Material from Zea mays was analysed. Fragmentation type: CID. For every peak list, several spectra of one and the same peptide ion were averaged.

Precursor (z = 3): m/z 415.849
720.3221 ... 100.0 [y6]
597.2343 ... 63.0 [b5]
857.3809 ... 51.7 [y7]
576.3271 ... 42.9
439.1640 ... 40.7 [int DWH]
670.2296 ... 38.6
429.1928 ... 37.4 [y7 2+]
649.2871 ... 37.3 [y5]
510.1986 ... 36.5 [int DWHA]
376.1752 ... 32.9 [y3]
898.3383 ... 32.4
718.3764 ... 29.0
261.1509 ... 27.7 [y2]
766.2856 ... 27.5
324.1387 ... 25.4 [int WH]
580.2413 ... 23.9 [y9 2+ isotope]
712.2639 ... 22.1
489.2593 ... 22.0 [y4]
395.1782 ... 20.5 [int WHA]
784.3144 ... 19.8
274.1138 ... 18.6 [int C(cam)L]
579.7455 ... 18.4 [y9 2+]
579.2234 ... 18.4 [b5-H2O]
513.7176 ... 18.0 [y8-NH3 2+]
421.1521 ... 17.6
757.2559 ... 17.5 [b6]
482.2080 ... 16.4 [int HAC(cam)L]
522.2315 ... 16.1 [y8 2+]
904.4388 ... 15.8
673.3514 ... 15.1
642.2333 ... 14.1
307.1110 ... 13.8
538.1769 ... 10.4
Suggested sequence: SDWHAC(cam)LDNK (near certain)
Molecular formula: C52H76N16O18S; Calculated mass: 1244.5244 Da